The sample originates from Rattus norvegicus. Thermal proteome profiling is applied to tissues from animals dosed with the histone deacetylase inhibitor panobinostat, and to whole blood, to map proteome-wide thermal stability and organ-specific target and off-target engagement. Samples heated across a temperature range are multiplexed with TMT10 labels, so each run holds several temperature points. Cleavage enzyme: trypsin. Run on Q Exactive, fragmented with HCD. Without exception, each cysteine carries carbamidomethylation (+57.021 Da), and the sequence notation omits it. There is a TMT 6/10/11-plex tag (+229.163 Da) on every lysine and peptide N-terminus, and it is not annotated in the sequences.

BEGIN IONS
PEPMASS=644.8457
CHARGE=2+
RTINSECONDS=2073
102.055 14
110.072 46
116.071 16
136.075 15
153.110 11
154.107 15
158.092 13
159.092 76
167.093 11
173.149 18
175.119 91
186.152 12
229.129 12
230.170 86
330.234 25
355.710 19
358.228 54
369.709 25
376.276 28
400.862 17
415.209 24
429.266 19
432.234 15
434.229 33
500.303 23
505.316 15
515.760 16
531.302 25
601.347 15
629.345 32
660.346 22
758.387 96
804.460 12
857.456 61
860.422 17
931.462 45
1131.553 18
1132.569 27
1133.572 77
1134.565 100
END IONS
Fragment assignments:
y1 +R 175.12
y3 +WA 432.23
y4 +V 531.30
y5 +E 660.35
y7 +AE 860.42
y8 +A 931.46
b1 +Q 358.23
b2 +A 429.27
b3 +A 500.30
b4 +E 629.35
b5 +E 758.39
b6 +V 857.46
y1-NH3 158.09
y2-NH3 229.13
y3-NH3 415.21
a1 330.23
a4 601.35
immonium E 102.06
immonium W 159.09
cleaved tag 230.17
Possible sequences: {"QAAEEVWAR": "99%"}
Mods: only the fixed ones; Elemental formula: C54[13C]4H90N15[15N]O17; Precursor mass error: -0.5 ppm; From protein: Transmembrane protein 209 (Tmem209, Q68FR5); Location: 313-321; Protein's organism: Rattus norvegicus; Precursor neutral mass: 1287.677 Da; Stretches of unproven order: W7-A8